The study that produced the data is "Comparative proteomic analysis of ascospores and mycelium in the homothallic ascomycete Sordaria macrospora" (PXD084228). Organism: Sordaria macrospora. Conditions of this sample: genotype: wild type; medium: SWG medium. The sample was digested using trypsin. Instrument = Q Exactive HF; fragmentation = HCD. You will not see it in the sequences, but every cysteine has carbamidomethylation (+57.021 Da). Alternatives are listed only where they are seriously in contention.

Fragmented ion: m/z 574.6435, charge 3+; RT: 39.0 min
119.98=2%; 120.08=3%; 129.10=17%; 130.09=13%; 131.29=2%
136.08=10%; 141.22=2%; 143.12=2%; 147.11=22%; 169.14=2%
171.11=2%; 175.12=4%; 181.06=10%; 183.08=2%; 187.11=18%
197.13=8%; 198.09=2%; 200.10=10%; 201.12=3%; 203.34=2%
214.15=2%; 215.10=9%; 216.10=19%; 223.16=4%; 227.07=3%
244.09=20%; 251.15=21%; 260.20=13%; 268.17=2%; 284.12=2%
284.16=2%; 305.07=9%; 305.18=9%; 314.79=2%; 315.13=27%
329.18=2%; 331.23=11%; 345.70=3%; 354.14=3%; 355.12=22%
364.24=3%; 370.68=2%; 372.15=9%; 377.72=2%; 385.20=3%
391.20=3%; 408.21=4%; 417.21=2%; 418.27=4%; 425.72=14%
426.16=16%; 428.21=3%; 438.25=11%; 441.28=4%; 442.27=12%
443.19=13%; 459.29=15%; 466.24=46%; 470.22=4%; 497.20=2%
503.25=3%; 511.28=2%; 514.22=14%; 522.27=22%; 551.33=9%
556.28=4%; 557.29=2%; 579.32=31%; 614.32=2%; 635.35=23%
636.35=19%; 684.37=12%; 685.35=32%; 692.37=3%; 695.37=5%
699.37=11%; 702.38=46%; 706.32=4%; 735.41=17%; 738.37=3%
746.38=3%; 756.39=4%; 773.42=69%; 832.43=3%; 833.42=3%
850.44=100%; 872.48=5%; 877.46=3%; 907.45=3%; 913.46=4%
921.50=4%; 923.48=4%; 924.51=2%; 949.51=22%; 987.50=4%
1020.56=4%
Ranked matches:
1. SQLHIGVDVAQDQAIK (prob. 99%)
Chemical formula: C74H124N22O25
Monoisotopic mass: 1720.9108 Da
From protein: MSC1 protein (SMACR_07332, A0A8S8ZCX6)
Location: 519-534
Annotation:
| m/z | ion |
|---|---|
| 147.11 | y1 |
| 260.20 | y2 |
| 331.23 | y3 |
| 459.29 | y4 |
| 702.38 | y6 |
| 773.42 | y7 |
| 872.48 | y8 |
| 987.50 | y9 |
| 216.10 | b2 |
| 329.18 | b3 |
| 466.24 | b4 |
| 579.32 | b5 |
| 636.35 | b6 |
| 735.41 | b7 |
| 850.44 | b8 |
| 425.72 | b8++ |
| 949.51 | b9 |
| 129.10 | y1-H2O |
| 130.09 | y1-NH3 |
| 441.28 | y4-H2O |
| 442.27 | y4-NH3 |
| 557.29 | y5-NH3 |
| 684.37 | y6-H2O |
| 685.35 | y6-NH3 |
| 756.39 | y7-NH3 |
| 198.09 | b2-H2O |
| 832.43 | b8-H2O |
| 833.42 | b8-NH3 |
| 417.21 | b8-NH3++ |
| 438.25 | a4 |
| 551.33 | a5 |
| 143.12 | int IG-CO |
| 171.11 | int IG |
| 187.11 | int VD-CO |
| 200.10 | int AQ |
| 215.10 | int VD |
| 223.16 | int LH-CO |
| 244.09 | int QD |
| 251.15 | int LH |
| 315.13 | int AQD |
| 364.24 | int LHI |
| 372.15 | int QDQ |
| 428.21 | int DQAI |
| 443.19 | int AQDQ |